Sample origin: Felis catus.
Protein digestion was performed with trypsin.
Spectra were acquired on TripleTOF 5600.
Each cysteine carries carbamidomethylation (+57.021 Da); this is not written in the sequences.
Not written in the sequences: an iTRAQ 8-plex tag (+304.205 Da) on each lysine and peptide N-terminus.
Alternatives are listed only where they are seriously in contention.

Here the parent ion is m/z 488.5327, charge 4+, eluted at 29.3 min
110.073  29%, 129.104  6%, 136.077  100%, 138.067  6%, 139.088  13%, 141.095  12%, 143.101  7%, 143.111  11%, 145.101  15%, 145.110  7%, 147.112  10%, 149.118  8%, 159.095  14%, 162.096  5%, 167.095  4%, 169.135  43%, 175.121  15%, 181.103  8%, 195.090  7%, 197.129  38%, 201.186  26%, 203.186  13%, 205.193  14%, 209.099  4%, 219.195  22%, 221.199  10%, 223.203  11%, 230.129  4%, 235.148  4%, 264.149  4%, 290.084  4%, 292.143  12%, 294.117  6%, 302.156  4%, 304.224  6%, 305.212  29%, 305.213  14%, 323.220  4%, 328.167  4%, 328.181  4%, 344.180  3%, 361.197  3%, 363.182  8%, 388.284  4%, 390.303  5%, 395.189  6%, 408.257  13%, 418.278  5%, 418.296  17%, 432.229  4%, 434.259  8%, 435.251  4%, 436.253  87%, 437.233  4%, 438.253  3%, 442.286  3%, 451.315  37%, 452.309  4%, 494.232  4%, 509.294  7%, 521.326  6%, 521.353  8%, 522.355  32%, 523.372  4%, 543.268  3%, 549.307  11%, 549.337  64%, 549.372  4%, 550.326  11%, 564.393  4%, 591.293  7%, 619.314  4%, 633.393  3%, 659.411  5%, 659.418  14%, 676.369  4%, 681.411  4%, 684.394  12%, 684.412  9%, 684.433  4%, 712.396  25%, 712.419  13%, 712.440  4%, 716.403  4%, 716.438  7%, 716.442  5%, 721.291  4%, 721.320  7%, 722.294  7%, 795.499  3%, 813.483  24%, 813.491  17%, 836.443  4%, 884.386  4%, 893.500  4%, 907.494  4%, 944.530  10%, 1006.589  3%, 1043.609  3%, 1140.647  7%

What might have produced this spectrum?
MLYVPVMPGHAK (prob. 0.99)

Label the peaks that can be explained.
110.073 = Imm-H, 136.077 = Imm-Y, 292.143 = internal PGH, 305.212 = intact tag, 328.167 = internal PVM, 408.257 = a1, 436.253 = b1, 451.315 = y1, 522.355 = y2, 549.337 = b2, 659.411 = y3, 684.412 = a3, 712.396 = b3, 716.438 = y4, 813.491 = y5, 944.530 = y6, 1043.609 = y7, 1140.647 = y8

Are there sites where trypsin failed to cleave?
None were missed.